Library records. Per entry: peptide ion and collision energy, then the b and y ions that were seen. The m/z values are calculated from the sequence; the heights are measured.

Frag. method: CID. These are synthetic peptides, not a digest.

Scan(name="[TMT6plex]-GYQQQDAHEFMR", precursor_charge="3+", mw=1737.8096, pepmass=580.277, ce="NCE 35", data={175.119: (160, "y1"), 227.118: (30, "y3++"), 287.192: (110, "b1"), 291.639: (10, "y4++"), 306.159: (90, "y2"), 360.168: (849, "y5++"), 395.687: (619, "y6++"), 450.255: (999, "b2"), 453.228: (819, "y3"), 517.230: (100, "y8++"), 579.281: (10, "b8++"), 582.270: (110, "y4"), 643.802: (619, "b9++"), 645.288: (130, "y10++"), 706.372: (579, "b4"), 717.336: (480, "b10++"), 719.329: (939, "y5"), 726.820: (30, "y11++"), 782.856: (160, "b11++"), 790.366: (490, "y6"), 834.431: (130, "b5"), 905.393: (689, "y7"), 949.458: (500, "b6"), 1020.495: (350, "b7"), 1033.452: (200, "y8"), 1161.511: (30, "y9")})

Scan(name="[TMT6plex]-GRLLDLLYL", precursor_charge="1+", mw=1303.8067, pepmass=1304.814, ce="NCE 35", data={443.293: (30, "b2"), 556.377: (10, "b3"), 669.461: (70, "b4"), 784.488: (999, "b5"), 897.572: (60, "b6"), 1010.656: (70, "b7"), 1018.630: (10, "y8"), 1173.719: (270, "b8")})

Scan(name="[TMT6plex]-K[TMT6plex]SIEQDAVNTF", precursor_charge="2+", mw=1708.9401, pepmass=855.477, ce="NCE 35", data={381.177: (10, "y3"), 522.826: (70, "b5++"), 580.340: (999, "b6++"), 587.428: (50, "b1"), 615.858: (649, "b7++"), 665.393: (629, "b8++"), 666.309: (230, "y6"), 674.460: (20, "b2"), 722.414: (939, "b9++"), 772.938: (629, "b10++"), 787.544: (50, "b3"), 794.368: (20, "y7"), 916.587: (110, "b4"), 1044.645: (50, "b5"), 1159.672: (130, "b6"), 1230.709: (110, "b7"), 1329.778: (200, "b8"), 1443.821: (20, "b9")})

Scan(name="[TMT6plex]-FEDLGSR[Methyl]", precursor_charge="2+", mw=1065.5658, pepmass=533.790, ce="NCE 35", data={189.135: (40, "y1"), 333.188: (10, "y3"), 377.239: (30, "b1"), 446.272: (919, "y4"), 506.281: (160, "b2"), 561.299: (60, "y5"), 621.308: (999, "b3"), 690.342: (40, "y6"), 734.392: (60, "b4"), 791.414: (70, "b5"), 878.446: (110, "b6")})

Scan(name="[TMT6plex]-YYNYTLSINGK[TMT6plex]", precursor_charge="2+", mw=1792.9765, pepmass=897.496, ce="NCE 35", data={376.276: (160, "y1"), 393.234: (440, "b1"), 433.297: (320, "y2"), 547.340: (629, "y3"), 556.297: (340, "b2"), 619.851: (10, "y9++"), 660.424: (330, "y4"), 670.340: (629, "b3"), 701.382: (10, "y10++"), 747.456: (999, "y5"), 833.403: (629, "b4"), 860.540: (490, "y6"), 934.451: (539, "b5"), 961.588: (689, "y7"), 1047.535: (509, "b6"), 1124.651: (390, "y8"), 1134.567: (390, "b7"), 1238.694: (430, "y9"), 1247.651: (110, "b8"), 1361.694: (170, "b9"), 1401.758: (480, "y10"), 1418.715: (70, "b10")})

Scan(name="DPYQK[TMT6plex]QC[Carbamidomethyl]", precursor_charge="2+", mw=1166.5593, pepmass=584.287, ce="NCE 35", data={179.048: (100, "y1"), 213.087: (40, "b2"), 307.107: (120, "y2"), 376.150: (240, "b3"), 396.715: (50, "y4++"), 431.237: (140, "b5++"), 478.247: (629, "y5++"), 495.266: (739, "b6++"), 504.209: (390, "b4"), 526.773: (310, "y6++"), 664.365: (999, "y3"), 792.424: (529, "y4"), 861.467: (589, "b5"), 955.487: (100, "y5"), 989.525: (240, "b6")})

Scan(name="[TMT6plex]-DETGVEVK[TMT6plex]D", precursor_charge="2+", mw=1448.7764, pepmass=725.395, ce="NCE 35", data={345.197: (220, "b1"), 474.240: (200, "b2"), 491.303: (170, "y2"), 575.287: (130, "b3"), 590.371: (290, "y3"), 632.309: (170, "b4"), 658.877: (999, "b8++"), 719.414: (30, "y4"), 731.377: (100, "b5"), 818.482: (70, "y5"), 860.420: (360, "b6"), 875.504: (230, "y6"), 959.488: (170, "b7"), 976.551: (310, "y7"), 1105.594: (150, "y8")})

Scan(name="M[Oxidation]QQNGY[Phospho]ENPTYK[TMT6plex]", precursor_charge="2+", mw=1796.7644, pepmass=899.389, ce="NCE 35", data={276.101: (20, "b2"), 376.276: (320, "y1"), 404.160: (50, "b3"), 518.203: (40, "b4"), 539.339: (160, "y2"), 575.224: (30, "b5"), 612.281: (10, "y7++"), 640.387: (100, "y3"), 697.813: (20, "y9++"), 737.440: (999, "y4"), 761.842: (120, "y10++"), 818.254: (140, "b6"), 825.872: (70, "y11++"), 851.482: (759, "y5"), 947.296: (60, "b7"), 980.525: (180, "y6"), 1061.339: (250, "b8"), 1158.392: (20, "b9"), 1223.555: (50, "y7"), 1259.440: (20, "b10"), 1280.576: (170, "y8"), 1394.619: (160, "y9"), 1422.503: (70, "b11")})

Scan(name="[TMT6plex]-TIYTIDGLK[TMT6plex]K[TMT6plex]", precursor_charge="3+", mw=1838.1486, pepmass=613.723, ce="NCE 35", data={331.218: (20, "b1"), 367.270: (10, "y2++"), 376.276: (30, "y1"), 423.812: (20, "y3++"), 444.302: (20, "b2"), 452.323: (999, "y4++"), 509.837: (40, "y5++"), 566.379: (20, "y6++"), 698.434: (70, "y8++"), 708.413: (20, "b4"), 732.447: (30, "b9++"), 733.534: (10, "y2"), 754.976: (80, "y9++"), 821.497: (10, "b5"), 903.639: (10, "y4"), 936.524: (260, "b6")})

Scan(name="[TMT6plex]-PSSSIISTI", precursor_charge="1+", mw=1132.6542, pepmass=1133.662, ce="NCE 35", data={414.255: (40, "b2"), 501.287: (100, "b3"), 588.319: (410, "b4"), 701.403: (799, "b5"), 814.487: (999, "b6"), 901.519: (529, "b7"), 1002.567: (240, "b8")})

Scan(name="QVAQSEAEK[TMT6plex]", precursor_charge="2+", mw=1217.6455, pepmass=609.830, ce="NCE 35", data={228.134: (60, "b2"), 299.171: (170, "b3"), 376.276: (789, "y1"), 427.230: (120, "b4"), 460.748: (100, "y6++"), 496.267: (310, "y7++"), 505.318: (719, "y2"), 514.262: (100, "b5"), 545.801: (70, "y8++"), 576.355: (999, "y3"), 643.305: (140, "b6"), 705.398: (400, "y4"), 714.342: (90, "b7"), 792.430: (869, "y5"), 843.384: (160, "b8"), 920.489: (200, "y6"), 991.526: (420, "y7")})

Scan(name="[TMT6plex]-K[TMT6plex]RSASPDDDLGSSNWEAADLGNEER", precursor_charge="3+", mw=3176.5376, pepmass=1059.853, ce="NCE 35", data={304.162: (20, "y2"), 451.303: (10, "b4++"), 494.819: (40, "b5++"), 543.345: (40, "b6++"), 547.247: (10, "y4"), 552.252: (30, "y10++"), 587.428: (40, "b1"), 600.859: (689, "b7++"), 604.269: (60, "y5"), 658.372: (929, "b8++"), 715.886: (969, "b9++"), 717.353: (879, "y6"), 743.529: (20, "b2"), 772.428: (80, "b10++"), 800.938: (70, "b11++"), 817.856: (20, "y15++"), 830.561: (30, "b3"), 832.380: (80, "y7"), 844.454: (50, "b12++"), 874.398: (30, "y16++"), 887.970: (30, "b13++"), 901.598: (10, "b4"), 903.417: (100, "y8"), 944.992: (210, "b14++"), 974.454: (210, "y9"), 988.630: (40, "b5"), 989.425: (40, "y18++"), 1038.031: (110, "b15++"), 1085.683: (50, "b6"), 1095.464: (20, "y20++"), 1102.553: (250, "b16++"), 1103.496: (210, "y10"), 1138.071: (100, "b17++"), 1138.981: (60, "y21++"), 1173.590: (100, "b18++"), 1174.499: (50, "y22++"), 1200.710: (90, "b7"), 1218.015: (10, "y23++"), 1231.103: (999, "b19++"), 1287.646: (70, "b20++"), 1289.576: (90, "y11"), 1296.066: (30, "y24++"), 1315.737: (120, "b8"), 1403.619: (40, "y12"), 1430.764: (90, "b9"), 1437.699: (170, "b23++"), 1490.651: (30, "y13"), 1502.220: (130, "b24++"), 1543.848: (10, "b10"), 1577.683: (20, "y14"), 1600.870: (10, "b11"), 1634.704: (30, "y15"), 1747.788: (210, "y16"), 1862.815: (170, "y17"), 1977.842: (70, "y18")})

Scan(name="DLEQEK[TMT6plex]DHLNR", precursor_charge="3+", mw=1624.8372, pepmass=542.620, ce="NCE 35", data={175.119: (400, "y1"), 229.118: (120, "b2"), 270.156: (120, "y4++"), 289.162: (80, "y2"), 327.670: (120, "y5++"), 358.161: (80, "b3"), 402.246: (240, "y3"), 486.219: (200, "b4"), 506.298: (999, "y6++"), 570.820: (360, "y7++"), 612.807: (240, "b8++"), 615.262: (120, "b5"), 634.849: (679, "y8++"), 654.332: (200, "y5"), 669.349: (320, "b9++"), 699.370: (799, "y9++"), 726.370: (440, "b10++"), 755.912: (40, "y10++")})